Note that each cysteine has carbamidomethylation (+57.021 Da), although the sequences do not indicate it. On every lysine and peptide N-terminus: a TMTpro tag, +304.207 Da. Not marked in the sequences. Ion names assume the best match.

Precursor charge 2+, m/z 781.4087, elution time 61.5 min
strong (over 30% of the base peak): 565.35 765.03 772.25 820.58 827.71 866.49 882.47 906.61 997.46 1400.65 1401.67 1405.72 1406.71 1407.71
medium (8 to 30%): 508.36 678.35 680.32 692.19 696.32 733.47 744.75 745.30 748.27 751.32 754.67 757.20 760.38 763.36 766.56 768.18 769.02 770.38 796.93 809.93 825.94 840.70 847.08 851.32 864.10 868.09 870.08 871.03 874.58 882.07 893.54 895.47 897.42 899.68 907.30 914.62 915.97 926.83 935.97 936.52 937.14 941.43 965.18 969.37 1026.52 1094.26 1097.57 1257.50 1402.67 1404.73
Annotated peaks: 508.36 [y2], 565.35 [y3], 696.32 [y4], 882.47 [y5], 1026.52 [y7], 1097.57 [y8], 680.32 [b4], 866.49 [b5], 997.46 [b6], 969.37 [y6 or a6], 772.25 [prec-H2O(2+)]
Putative peptide: CAGSWMGGK
Chance of being right: 99%
PTMs: only the fixed ones; Formula: C55[13C]14H110N14[15N]4O18S2; Precursor mass error: -0.6 ppm; Cleavages seen: 6 of 8; Peptide ends: one end was not made by the enzyme

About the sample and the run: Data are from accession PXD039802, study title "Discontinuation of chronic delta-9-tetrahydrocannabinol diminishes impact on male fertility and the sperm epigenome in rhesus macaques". Derived from Macaca mulatta. The sample: run type: fraction series; material: seminal fluid; mixed conditions: pre-THC, moderate THC, heavy THC and post-discontinuation samples plus pooled reference. The protease used was trypsin. Data acquired on Orbitrap Fusion. Fragments were measured at unit resolution, so match them within 0.5 m/z.